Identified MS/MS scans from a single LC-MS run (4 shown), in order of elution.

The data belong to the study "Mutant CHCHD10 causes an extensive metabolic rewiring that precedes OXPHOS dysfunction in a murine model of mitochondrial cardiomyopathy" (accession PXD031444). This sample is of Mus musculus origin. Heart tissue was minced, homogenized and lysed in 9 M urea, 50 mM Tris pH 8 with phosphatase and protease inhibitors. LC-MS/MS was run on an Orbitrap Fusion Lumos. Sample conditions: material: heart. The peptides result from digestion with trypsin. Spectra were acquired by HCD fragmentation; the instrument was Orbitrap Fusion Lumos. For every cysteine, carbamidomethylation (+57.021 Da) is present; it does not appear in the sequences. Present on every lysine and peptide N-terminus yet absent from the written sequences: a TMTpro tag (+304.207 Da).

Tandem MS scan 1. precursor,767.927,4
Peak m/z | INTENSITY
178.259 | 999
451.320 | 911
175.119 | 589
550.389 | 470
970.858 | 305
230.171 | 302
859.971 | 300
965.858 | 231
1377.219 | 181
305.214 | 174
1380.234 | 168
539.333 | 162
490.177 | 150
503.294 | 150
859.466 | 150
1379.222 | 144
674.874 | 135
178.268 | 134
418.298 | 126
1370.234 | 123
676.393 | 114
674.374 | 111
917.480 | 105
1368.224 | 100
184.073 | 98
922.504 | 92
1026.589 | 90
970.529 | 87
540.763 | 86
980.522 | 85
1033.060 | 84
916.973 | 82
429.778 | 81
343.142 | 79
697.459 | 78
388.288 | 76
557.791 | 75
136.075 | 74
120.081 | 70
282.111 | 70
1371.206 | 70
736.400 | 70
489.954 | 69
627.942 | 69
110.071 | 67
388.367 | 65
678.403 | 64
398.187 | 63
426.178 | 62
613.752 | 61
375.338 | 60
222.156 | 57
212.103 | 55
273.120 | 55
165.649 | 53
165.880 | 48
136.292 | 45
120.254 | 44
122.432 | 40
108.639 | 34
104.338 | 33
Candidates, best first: {"LQEKEDLQELNDRLAVYIDR": "90%"}
Mods: only the fixed ones
Formula: C122[13C]14H224N32[15N]4O43
Bonds covered: 7 of 19
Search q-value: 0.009
Annotation:
* 175.119 = y1
* 859.971 = y14++ 13C
* 305.214 = whole tag
* 503.294 = y8++
* 859.466 = y14++
* 674.874 = y11++ 13C
* 418.298 = b1
* 676.393 = b6++
* 674.374 = y11++
* 917.480 = y15++ 13C
* 916.973 = y15++
* 136.075 = imm Y
* 736.400 = y6
* 273.120 = y2-NH3

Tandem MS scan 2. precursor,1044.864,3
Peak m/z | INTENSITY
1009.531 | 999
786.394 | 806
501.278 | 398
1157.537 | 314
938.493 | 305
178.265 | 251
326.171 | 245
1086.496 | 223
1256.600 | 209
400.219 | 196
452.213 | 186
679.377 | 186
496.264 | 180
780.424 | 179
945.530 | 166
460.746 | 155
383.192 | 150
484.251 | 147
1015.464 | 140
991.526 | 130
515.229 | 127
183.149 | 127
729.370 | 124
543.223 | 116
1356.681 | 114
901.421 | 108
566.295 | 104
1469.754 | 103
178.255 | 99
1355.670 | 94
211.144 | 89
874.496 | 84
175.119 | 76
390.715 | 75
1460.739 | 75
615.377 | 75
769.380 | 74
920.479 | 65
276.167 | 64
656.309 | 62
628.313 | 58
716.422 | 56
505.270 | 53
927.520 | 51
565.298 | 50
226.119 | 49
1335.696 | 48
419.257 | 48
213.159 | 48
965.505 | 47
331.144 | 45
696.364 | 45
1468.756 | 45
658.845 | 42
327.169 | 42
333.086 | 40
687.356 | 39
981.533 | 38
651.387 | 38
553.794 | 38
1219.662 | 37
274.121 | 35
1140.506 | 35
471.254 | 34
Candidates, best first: {"NM[Oxidation]ITGTAPLDGCILVVAANDGPMPQTR": "99%"}
Mods: oxidation on M2
Formula: C126[13C]7H223N35[15N]2O43S3
Bonds covered: 19 of 26
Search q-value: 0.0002
Annotation:
* 1009.531 = b7
* 786.394 = y7
* 501.278 = y4
* 1157.537 = y11
* 938.493 = b6
* 326.171 = PLD internal
* 1086.496 = y10
* 1256.600 = y12
* 679.377 = b3
* 780.424 = b4
* 945.530 = b7-CH4SO
* 383.192 = PLDG internal
* 484.251 = y4-NH3
* 1015.464 = y9
* 991.526 = b7-H2O
* 183.149 = PL-CO internal
* 729.370 = y6
* 543.223 = PLDGC internal
* 1356.681 = y13 13C
* 901.421 = y8
* 566.295 = b2
* 1355.670 = y13
* 211.144 = PL internal
* 874.496 = b6-CH4SO
* 175.119 = y1
* 615.377 = b3-CH4SO
* 920.479 = b6-H2O
* 276.167 = y2
* 656.309 = PLDGCI internal
* 716.422 = b4-CH4SO
* 226.119 = PQ internal
* 419.257 = b1
* 213.159 = LV internal
* 331.144 = GCI internal
* 1468.756 = y14
* 333.086 = DGC internal
* 981.533 = a7
* 651.387 = a3
* 1219.662 = b9
* 274.121 = CI internal
* 1140.506 = y11-NH3

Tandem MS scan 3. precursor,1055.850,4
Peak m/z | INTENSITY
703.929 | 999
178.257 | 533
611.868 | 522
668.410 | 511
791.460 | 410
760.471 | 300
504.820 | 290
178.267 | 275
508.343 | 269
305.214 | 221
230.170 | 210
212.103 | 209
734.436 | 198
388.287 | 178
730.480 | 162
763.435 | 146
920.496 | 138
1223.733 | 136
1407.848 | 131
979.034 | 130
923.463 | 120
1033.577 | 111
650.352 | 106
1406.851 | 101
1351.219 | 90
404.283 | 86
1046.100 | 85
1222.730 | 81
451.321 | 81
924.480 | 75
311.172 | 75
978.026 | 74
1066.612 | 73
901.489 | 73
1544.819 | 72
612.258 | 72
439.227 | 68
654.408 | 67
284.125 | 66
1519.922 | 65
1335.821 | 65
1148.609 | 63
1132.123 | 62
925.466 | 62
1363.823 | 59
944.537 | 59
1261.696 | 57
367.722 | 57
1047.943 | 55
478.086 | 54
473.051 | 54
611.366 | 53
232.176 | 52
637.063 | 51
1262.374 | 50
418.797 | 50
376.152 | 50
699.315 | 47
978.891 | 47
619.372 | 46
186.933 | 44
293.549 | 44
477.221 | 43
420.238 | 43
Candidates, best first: {"VKGDVDLALPNVEGDLKGPEIDIEGPEGK": "99%"}
Mods: only the fixed ones
Formula: C163[13C]28H315N37[15N]8O59
Bonds covered: 16 of 28
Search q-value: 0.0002
Annotation:
* 703.929 = b8++
* 611.868 = b6++
* 668.410 = b7++
* 791.460 = y5
* 760.471 = b9++
* 504.820 = b4++
* 508.343 = y2
* 305.214 = whole tag
* 212.103 = PN internal
* 734.436 = y4
* 920.496 = y6
* 1407.848 = b8 13C
* 1033.577 = y7
* 1406.851 = b8
* 404.283 = b1
* 1222.730 = b6
* 451.321 = y1
* 311.172 = PNV internal
* 1544.819 = y12
* 612.258 = PNVEGD internal
* 284.125 = GPE internal
* 1519.922 = b9
* 1335.821 = b7
* 1148.609 = y8
* 1261.696 = y9
* 367.722 = y4++
* 418.797 = b2++
* 619.372 = y3-H2O

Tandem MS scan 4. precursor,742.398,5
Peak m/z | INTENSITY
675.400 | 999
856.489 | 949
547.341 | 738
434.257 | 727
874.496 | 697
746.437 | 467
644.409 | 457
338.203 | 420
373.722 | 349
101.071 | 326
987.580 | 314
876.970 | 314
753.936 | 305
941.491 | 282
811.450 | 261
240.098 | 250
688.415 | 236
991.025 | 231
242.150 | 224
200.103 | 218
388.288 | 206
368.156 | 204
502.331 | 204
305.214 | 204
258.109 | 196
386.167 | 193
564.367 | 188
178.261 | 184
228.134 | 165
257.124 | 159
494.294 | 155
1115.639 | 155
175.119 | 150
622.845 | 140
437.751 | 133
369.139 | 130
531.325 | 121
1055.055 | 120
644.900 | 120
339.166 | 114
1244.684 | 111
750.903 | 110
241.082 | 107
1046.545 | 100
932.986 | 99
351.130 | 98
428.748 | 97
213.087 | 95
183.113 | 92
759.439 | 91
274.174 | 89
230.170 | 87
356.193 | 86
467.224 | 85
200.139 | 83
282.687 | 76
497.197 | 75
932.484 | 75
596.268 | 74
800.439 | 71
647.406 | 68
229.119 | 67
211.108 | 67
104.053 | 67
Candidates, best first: {"ELQAQLQEQQVQVEMDMSKPDLTAALR": "99%"}
Mods: only the fixed ones
Formula: C146[13C]14H269N39[15N]4O52S2
Bonds covered: 21 of 26
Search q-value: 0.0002
Annotation:
* 675.400 = b3
* 856.489 = y8
* 547.341 = b2
* 434.257 = b1
* 874.496 = b5
* 746.437 = b4
* 644.409 = y6
* 101.071 = imm Q
* 987.580 = b6
* 876.970 = y13++
* 753.936 = y11++
* 941.491 = y14++
* 811.450 = y12++
* 240.098 = QE-H2O internal
* 688.415 = y10++
* 991.025 = y15++
* 242.150 = LQ internal
* 200.103 = QA internal
* 368.156 = QEQ-H2O internal
* 305.214 = whole tag
* 258.109 = QE internal
* 386.167 = QEQ internal
* 228.134 = QV internal
* 257.124 = QQ internal
* 1115.639 = b7
* 175.119 = y1
* 531.325 = y5
* 1055.055 = y16++
* 644.900 = y9++
* 1244.684 = b8
* 1046.545 = y16-NH3++
* 932.986 = y14-NH3++
* 428.748 = y8++
* 213.087 = PD internal
* 759.439 = y7
* 356.193 = QQV internal
* 200.139 = QV-CO internal
* 932.484 = y14-H2O++
* 647.406 = a3
* 229.119 = VE internal
* 211.108 = VE-H2O internal
* 104.053 = imm M